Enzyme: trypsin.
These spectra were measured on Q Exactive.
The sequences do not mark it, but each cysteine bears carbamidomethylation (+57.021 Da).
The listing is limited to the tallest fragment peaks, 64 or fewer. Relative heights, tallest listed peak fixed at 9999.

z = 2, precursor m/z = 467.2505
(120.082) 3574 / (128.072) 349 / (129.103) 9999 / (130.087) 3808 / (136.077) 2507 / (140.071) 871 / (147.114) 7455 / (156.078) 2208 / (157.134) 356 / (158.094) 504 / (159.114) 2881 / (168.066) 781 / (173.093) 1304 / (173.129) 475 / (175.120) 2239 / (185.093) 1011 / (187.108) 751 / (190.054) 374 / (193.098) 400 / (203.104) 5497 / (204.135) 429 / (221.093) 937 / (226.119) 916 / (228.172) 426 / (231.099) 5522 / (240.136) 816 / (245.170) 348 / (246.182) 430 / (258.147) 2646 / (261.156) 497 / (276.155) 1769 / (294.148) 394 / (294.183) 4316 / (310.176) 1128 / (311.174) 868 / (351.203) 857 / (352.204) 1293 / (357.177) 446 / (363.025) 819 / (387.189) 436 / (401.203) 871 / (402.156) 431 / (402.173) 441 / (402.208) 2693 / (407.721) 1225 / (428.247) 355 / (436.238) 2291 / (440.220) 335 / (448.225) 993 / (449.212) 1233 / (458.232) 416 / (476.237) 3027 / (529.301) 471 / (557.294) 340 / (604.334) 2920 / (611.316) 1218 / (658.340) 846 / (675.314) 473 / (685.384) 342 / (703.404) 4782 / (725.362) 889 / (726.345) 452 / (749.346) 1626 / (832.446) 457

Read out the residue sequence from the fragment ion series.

Neutral mass 932.486 Da (precursor m/z 467.2505, 2+).

y ladder from the C-terminus, baseline water + proton = 19.018:
y1 147.114: +128.096 = K
y2 276.155: +129.041 = E
y4 476.237: +200.082 = a gap, perhaps A + E
y5 604.334: +128.097 = K
y6 703.404: +99.070 = V
y7 832.446: +129.042 = E
MH+ exceeds the last y ion by 101.05, corresponding to T

The b ladder begins at 1.007 (a proton) and is read from the N-terminus:
b2 231.099: +230.092 = a gap, perhaps E + T, or M + V
b? 529.301: +298.202 = residues not identified by this step
b? 658.340: +129.039 = E
Mass difference, last b ion to MH+ minus H2O: 257.14 = a gap, perhaps E + K, or R + T

From b 529.301, y 476.237 and the neutral mass: 71.04 = A

The sequence assigned to this spectrum is TEVKAEEK, and its computed mass is 932.481 Da.

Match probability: 99%
Fragment assignments: 147.114 [y1 +K] | 276.155 [y2 +E] | 476.237 [y4 +AE] | 604.334 [y5 +K] | 703.404 [y6 +V] | 352.204 [y6^2+] | 832.446 [y7 +E] | 231.099 [b2 +TE] | 529.301 [b5 +VKA] | 658.340 [b6 +E] | 129.103 [y1-H2O] | 130.087 [y1-NH3] | 258.147 [y2-H2O] | 387.189 [y3-H2O] | 458.232 [y4-H2O] | 685.384 [y6-H2O] | 407.721 [y7-H2O^2+] | 203.104 [a2] | 228.172 [internal-VK]